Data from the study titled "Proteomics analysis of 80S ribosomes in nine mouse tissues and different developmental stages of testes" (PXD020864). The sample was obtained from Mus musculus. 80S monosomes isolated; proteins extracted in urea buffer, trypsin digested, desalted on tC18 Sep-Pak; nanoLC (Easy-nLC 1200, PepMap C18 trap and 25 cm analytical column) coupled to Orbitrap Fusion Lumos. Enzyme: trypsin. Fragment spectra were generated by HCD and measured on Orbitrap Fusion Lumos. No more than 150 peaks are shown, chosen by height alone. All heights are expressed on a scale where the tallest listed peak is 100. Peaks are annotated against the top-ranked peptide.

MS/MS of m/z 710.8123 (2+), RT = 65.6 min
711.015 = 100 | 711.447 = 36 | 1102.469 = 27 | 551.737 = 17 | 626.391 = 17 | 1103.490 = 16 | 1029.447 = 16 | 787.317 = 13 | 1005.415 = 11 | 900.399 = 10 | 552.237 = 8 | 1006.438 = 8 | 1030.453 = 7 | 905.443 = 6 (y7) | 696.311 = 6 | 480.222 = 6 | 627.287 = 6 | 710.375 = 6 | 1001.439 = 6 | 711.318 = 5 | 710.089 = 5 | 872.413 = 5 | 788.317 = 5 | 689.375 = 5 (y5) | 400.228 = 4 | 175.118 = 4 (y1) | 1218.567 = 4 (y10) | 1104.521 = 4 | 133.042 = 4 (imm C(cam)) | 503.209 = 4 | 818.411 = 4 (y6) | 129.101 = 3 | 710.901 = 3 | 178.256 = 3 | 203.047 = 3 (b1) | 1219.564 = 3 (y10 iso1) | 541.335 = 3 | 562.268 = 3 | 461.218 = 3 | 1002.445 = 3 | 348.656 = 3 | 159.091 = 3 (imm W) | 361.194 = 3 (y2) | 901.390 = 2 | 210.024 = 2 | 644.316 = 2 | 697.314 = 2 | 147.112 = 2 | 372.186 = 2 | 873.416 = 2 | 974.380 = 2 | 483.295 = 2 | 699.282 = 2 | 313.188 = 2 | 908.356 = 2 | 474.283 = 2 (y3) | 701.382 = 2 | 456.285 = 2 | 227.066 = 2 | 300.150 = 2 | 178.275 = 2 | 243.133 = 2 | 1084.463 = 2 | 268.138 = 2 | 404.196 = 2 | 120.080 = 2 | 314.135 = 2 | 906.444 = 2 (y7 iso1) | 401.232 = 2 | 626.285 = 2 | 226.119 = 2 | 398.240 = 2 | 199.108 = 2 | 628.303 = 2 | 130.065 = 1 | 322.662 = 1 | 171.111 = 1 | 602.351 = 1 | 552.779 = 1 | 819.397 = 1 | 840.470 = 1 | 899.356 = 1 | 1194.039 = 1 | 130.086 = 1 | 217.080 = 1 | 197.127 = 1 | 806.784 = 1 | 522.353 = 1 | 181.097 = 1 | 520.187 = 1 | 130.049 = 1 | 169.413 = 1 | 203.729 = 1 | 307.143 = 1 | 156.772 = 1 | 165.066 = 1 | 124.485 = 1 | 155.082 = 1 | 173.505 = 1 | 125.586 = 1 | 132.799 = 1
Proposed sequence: (+42.01)-C(+57.02)DPTSESQLWR (highly likely, 90%)
Modifications: acetylation on the N-terminus and carbamidomethylation on C1 | Elemental formula: C59H89N17O22S | Precursor mass error: +0.8 ppm | Intensity explained: 8% | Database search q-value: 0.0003 | Order not shown by the fragments: D2-T4, S7-Q8